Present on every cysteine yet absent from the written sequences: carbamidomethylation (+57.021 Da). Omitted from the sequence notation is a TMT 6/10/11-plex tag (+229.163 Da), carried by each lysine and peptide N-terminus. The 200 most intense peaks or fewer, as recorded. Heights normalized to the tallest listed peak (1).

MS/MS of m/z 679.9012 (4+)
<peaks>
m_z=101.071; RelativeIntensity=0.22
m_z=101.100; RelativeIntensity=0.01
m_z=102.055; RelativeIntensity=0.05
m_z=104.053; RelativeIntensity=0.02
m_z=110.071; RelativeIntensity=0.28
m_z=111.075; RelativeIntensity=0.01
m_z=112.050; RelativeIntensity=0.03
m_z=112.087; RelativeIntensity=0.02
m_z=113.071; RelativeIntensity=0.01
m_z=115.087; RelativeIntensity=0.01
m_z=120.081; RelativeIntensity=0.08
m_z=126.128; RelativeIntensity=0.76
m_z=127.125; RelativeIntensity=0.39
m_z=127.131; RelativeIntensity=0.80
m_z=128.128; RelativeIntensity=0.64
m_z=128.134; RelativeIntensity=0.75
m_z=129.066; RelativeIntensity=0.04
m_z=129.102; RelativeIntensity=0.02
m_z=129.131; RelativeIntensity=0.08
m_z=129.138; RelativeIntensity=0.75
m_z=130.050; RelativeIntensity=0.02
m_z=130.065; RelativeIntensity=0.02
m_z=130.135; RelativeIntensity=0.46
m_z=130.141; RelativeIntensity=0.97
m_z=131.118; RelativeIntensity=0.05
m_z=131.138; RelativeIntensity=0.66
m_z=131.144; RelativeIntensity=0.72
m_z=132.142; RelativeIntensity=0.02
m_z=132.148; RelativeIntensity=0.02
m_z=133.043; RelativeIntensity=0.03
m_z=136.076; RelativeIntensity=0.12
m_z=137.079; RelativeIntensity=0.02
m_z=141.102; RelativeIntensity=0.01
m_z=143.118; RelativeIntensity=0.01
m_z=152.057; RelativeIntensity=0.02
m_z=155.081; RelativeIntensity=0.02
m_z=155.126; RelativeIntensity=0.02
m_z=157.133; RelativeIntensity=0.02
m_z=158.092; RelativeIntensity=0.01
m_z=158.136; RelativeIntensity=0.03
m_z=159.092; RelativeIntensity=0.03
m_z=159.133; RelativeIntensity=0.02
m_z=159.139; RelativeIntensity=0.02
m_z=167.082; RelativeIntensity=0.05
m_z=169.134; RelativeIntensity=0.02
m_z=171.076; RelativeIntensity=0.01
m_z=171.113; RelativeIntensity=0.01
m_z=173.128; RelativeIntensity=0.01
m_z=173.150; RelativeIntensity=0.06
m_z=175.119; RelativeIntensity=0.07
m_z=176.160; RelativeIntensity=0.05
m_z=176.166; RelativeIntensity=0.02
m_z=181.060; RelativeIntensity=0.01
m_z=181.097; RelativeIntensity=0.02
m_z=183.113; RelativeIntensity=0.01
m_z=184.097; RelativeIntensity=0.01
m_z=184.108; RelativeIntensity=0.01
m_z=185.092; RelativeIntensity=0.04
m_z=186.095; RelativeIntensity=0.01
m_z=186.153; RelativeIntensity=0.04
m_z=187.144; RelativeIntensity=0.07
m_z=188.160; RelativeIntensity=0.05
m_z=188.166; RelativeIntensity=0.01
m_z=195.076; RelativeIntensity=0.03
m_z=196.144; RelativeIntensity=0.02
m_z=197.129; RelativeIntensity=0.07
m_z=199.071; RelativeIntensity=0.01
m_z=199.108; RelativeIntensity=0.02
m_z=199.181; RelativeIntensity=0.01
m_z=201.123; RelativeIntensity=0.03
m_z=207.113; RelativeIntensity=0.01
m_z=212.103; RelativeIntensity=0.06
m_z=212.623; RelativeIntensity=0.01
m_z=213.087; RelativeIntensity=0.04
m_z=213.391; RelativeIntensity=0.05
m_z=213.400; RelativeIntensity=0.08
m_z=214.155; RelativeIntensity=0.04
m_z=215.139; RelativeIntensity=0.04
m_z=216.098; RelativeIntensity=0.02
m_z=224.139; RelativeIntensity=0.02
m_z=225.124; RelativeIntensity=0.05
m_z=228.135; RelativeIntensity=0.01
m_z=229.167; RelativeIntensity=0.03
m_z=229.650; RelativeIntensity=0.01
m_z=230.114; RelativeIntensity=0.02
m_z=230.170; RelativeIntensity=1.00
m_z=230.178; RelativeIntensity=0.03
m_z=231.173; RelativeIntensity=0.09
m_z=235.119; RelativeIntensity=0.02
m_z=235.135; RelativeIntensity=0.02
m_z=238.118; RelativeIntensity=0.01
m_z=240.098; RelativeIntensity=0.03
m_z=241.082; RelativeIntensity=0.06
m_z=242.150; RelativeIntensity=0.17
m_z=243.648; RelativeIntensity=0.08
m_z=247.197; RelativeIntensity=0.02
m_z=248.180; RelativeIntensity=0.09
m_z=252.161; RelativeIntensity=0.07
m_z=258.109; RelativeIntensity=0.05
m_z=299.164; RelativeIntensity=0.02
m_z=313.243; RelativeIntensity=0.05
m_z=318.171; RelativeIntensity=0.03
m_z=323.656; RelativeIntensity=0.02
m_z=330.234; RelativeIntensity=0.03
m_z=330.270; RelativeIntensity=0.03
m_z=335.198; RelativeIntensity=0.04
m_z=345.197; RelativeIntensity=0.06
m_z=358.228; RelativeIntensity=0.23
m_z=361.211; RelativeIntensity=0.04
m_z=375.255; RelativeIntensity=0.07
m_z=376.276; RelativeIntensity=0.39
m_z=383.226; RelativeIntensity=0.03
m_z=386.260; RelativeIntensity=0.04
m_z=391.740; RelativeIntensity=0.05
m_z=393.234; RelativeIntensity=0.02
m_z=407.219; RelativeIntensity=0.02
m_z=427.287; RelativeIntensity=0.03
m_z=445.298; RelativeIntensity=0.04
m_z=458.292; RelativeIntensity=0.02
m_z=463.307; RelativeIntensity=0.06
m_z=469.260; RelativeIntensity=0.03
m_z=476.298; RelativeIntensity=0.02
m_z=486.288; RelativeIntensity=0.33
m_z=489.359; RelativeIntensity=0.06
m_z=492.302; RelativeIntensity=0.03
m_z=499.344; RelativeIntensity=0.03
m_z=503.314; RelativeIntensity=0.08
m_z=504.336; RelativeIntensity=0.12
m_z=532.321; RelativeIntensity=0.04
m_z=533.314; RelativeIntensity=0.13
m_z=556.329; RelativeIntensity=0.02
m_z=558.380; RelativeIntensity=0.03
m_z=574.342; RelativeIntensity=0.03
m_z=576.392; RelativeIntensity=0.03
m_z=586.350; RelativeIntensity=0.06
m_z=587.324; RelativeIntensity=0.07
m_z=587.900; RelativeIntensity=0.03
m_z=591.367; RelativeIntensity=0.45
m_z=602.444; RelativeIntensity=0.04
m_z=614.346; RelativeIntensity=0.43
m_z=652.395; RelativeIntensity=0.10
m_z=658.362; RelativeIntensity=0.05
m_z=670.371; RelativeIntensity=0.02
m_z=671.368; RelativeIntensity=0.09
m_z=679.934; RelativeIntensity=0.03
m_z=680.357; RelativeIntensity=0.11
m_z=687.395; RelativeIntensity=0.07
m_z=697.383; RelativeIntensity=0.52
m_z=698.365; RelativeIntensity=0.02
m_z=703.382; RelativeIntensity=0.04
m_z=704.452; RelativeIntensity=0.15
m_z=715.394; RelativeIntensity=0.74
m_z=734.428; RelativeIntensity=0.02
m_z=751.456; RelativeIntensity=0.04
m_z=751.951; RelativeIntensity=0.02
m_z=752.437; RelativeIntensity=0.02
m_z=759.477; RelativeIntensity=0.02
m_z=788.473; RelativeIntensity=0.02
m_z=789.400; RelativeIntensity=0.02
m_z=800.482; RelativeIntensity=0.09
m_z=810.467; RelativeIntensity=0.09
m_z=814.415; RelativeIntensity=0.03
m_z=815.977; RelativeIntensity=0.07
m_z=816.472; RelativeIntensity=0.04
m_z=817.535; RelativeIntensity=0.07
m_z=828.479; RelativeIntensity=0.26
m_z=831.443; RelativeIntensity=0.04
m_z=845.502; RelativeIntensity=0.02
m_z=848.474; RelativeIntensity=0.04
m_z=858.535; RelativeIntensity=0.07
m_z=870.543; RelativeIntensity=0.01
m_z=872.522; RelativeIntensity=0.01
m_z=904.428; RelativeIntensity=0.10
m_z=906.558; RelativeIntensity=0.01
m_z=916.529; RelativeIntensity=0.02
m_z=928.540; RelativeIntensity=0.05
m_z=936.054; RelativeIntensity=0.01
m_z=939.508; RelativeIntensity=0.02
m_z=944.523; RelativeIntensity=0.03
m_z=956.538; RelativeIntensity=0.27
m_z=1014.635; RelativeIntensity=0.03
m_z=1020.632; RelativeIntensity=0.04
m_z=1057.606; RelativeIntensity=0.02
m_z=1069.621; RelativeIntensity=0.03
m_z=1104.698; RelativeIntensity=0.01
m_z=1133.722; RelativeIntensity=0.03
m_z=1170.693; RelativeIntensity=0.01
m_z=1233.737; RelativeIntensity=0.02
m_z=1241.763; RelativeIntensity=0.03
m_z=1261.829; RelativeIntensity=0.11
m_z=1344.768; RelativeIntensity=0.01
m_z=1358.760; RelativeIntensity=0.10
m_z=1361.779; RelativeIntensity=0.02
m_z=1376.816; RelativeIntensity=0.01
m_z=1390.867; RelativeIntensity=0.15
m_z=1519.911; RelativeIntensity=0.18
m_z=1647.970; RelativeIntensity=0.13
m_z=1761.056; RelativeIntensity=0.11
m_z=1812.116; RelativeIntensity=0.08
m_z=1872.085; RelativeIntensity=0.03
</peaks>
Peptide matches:
1. QQQTLQLQEESKLLSQK	secure
Explained intensity: 75%
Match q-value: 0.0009
From protein: Envoplakin (EVPL, Q92817)
Protein positions: 1607-1623
Species: Homo sapiens
Observed mass: 2715.576 Da
Residues the ladder does not order: none
Peak annotations: y1 376.28 | y2 504.34 | y3 591.37 | y4 704.45 | y5 817.54 | y6++ 587.90 | y7 1261.83 | y8 1390.87 | y9 1519.91 | y10 1647.97 | y11 1761.06 | b1 358.23 | b2 486.29 | b3 614.35 | b4 715.39 | b5 828.48 | b6 956.54 | b7 1069.62 | y3-NH3 574.34 | y9-H2O++ 751.46 | y10-NH3++ 815.98 | y11-NH3++ 872.52 | y12-NH3 1872.09 | y12-H2O++ 936.05 | b2-NH3 469.26 | b4-H2O 697.38 | b4-NH3 698.37 | b5-H2O 810.47 | b6-NH3 939.51 | a1 330.23 | a2 458.29 | a3 586.35 | a4 687.40 | a5 800.48 | a6 928.54 | int LS-CO 173.13 | int LS-H2O 183.11 | int TL-CO 187.14 | int TL-H2O 197.13 | int LS 201.12 | int QT-H2O 212.10 | int LQ-CO 214.16 | int TL 215.14 | int SQ 216.10 | int QT 230.11 | int QE-H2O 240.10 | int LQ 242.15 | int QE 258.11 | int SK-H2O 427.29 | int SK 445.30 | int SKL 558.38 | int EESK 703.38 | imm(Q) 101.07 | imm(E) 102.06 | tag ion 230.17 | reporter ion 126.13 | reporter ion 127.13 | reporter ion 127.13 | reporter ion 128.13 | reporter ion 128.13 | reporter ion 129.13 | reporter ion 129.14 | reporter ion 130.14 | reporter ion 130.14 | reporter ion 131.14 | reporter ion 131.14 | reporter ion iso1 132.14 | reporter ion iso1 132.15 | tag ion iso1 231.17 | y9-H2O++ iso1 751.95 | y10-NH3++ iso1 816.47

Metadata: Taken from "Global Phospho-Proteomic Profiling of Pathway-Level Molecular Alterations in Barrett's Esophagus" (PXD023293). Organism of origin: Homo sapiens. Sample details: material: esophageal biopsy; multiplexed: Barrett's esophagus, paired adjacent normal and non-Barrett's control biopsies. The sample was digested using trypsin. Acquisition instrument: Q Exactive HF-X. Fragment m/z values are singly charged equivalents where a charge could be assigned, and as recorded otherwise.